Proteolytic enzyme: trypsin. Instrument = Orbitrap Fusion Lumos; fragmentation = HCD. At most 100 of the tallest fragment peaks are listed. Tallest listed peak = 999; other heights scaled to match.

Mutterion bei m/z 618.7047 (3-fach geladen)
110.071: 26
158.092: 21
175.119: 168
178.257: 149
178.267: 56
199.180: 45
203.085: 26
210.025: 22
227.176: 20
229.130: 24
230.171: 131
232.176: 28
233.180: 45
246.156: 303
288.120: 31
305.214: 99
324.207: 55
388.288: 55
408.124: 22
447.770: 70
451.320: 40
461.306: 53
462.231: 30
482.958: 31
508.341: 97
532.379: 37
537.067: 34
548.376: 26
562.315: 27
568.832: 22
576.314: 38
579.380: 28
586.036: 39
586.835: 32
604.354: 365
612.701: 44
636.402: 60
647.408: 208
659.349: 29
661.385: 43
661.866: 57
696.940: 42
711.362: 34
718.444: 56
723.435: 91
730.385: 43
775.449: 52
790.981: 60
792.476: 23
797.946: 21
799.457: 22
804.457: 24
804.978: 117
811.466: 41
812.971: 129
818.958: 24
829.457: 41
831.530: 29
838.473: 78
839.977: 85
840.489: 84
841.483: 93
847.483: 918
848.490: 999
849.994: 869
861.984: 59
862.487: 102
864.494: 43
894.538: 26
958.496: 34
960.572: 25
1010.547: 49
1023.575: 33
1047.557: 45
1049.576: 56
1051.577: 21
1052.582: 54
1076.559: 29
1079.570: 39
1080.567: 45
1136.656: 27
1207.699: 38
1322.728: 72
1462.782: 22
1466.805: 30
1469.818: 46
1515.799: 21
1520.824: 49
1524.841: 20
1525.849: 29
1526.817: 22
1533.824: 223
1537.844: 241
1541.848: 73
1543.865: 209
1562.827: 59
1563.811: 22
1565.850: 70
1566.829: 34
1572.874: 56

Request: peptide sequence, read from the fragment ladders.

The uncharged mass of the precursor at m/z 618.7047 (3+) is 1853.092 Da.

y series, read from the C-terminus, beginning at water plus a proton (19.018):
y1 175.119: +156.101 = R
y2 246.156: +71.037 = A
y4 462.231: +216.075 = a gap (could be D + T, or E + S, in either order)
y5 894.538: +432.307 = K(+304.21)
y6 1023.575: +129.037 = E
y7 1136.656: +113.081 = L/I
y8 1207.699: +71.043 = A
y9 1322.728: +115.029 = D
From: last y ion; to: whole peptide (MH+); difference: 531.37 = a gap (could be K(+304.21) + V, in either order)

b ladder as read from the N-terminus, with a proton (1.007) as the base:
b2 532.379: +531.372 = a gap (could be K(+304.21) + V, in either order)
b3 647.408: +115.029 = D
b4 718.444: +71.036 = A
b5 831.530: +113.086 = L/I
b6 960.572: +129.042 = E

Together the steps give <531.372>DALEK[TMTpro]<216.075>AR, with each open stretch written as its mass. Read L as L or I.

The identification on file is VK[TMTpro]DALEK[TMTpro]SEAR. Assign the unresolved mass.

531.372 Da is VK[TMTpro], whose residues add up to 531.371.
216.075 Da is SE, whose residues add up to 216.075.
The peptide's calculated mass is 1853.087 Da.

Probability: 99%
Peaks accounted for: 175.12 is y1, 246.16 is y2, 462.23 is y4, 894.54 is y5, 447.77 is y5^2, 1023.58 is y6, 1136.66 is y7, 568.83 is y7^2, 1207.70 is y8, 604.35 is y8^2, 1322.73 is y9, 661.87 is y9^2, 532.38 is b2, 647.41 is b3, 324.21 is b3^2, 718.44 is b4, 831.53 is b5, 960.57 is b6, 696.94 is b7^2, 804.98 is b9^2, 840.49 is b10^2, 158.09 is y1-NH3, 229.13 is y2-NH3, 612.70 is p-H2O^3, 288.12 is internal SEA, 305.21 is tag ion